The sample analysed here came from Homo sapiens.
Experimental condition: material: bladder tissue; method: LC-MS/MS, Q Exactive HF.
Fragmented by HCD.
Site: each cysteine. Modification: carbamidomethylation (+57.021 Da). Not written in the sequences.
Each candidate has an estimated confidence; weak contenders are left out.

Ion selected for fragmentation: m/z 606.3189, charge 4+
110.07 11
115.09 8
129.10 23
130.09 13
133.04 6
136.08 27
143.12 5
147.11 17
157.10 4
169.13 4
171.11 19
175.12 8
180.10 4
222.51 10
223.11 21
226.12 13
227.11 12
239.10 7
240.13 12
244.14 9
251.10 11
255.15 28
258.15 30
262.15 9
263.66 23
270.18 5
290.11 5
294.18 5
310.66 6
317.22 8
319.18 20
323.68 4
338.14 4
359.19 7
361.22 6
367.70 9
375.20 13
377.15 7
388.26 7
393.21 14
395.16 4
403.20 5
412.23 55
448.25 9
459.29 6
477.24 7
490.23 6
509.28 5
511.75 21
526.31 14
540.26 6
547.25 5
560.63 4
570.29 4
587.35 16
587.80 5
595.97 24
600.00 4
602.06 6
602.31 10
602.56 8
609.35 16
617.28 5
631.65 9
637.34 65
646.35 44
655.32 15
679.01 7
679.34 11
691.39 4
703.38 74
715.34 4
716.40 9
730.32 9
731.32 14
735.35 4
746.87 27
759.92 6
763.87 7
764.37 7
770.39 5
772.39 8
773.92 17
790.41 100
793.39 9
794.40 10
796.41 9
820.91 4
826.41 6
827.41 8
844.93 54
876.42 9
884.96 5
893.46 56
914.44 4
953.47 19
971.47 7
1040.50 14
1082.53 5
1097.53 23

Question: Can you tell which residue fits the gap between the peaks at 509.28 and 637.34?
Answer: They sit 128.06 apart, and that matches glutamine (Q) (residue mass 128.06).

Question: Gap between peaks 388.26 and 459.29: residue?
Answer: The gap amounts to 71.03; the matching residue is alanine (A) at residue mass 71.04.

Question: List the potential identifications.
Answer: SRPAPQPPVPRPEHCEGAAAGLK (very strong)

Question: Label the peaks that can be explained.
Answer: 147.11 [y1], 317.22 [y3], 388.26 [y4], 459.29 [y5], 587.35 [y7], 294.18 [y7²⁺], 716.40 [y8], 876.42 [y9], 746.87 [y14²⁺], 796.41 [y15²⁺], 844.93 [y16²⁺], 893.46 [y17²⁺], 595.97 [y17³⁺], 244.14 [b2], 412.23 [b4], 509.28 [b5], 255.15 [b5²⁺], 637.34 [b6], 319.18 [b6²⁺], 367.70 [b7²⁺], 773.92 [b14²⁺], 631.65 [b17³⁺], 655.32 [b18³⁺], 679.01 [b19³⁺], 129.10 [y1-H2O], 130.09 [y1-NH3], 227.11 [b2-NH3], 310.66 [b6-NH3²⁺], 359.19 [b7-NH3²⁺], 609.35 [a6], 602.06 [parent-NH3⁴⁺], 110.07 [immonium H], 133.04 [immonium C(cam)], 602.31 [parent-NH3⁴⁺+i], 602.56 [parent-NH3⁴⁺+2i], 679.34 [b19³⁺+i]